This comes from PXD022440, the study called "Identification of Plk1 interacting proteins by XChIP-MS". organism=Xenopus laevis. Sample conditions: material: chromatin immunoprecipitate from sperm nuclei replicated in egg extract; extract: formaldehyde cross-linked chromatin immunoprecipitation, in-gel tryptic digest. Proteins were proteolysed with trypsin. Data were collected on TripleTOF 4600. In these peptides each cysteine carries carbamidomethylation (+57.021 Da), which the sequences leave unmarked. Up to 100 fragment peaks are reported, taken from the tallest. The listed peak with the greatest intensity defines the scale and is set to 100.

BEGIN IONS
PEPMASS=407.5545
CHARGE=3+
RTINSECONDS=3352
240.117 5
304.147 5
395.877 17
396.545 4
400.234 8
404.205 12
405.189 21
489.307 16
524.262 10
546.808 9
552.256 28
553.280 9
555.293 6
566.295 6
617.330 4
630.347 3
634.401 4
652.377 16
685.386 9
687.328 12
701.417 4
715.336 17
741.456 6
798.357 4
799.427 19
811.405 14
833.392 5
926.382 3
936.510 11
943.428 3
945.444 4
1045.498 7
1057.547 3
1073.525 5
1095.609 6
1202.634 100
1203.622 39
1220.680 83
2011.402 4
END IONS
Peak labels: [(552.256, "b5-NH3"), (405.189, "b4-NH3"), (799.427, "y6"), (715.336, "b6-NH3"), (489.307, "y4"), (652.377, "y5"), (404.205, "b4-H2O"), (936.510, "y7"), (546.808, "y9++"), (833.392, "b7"), (943.428, "b8-H2O")]
Rank 1: QGVHFYTQLK [99%]
Mods: none
Precursor mass error: +5.5 ppm
Explained intensity: 29%
Backbone bonds with an ion: 6 of 9
Protein match: Methylmalonate-semialdehyde/malonate-semialdehyde dehydrogenase [acylating], mitochondrial (XELAEV_18039438mg, A0A974C821)
Stretches of unproven order: G2-V3, Q8-K10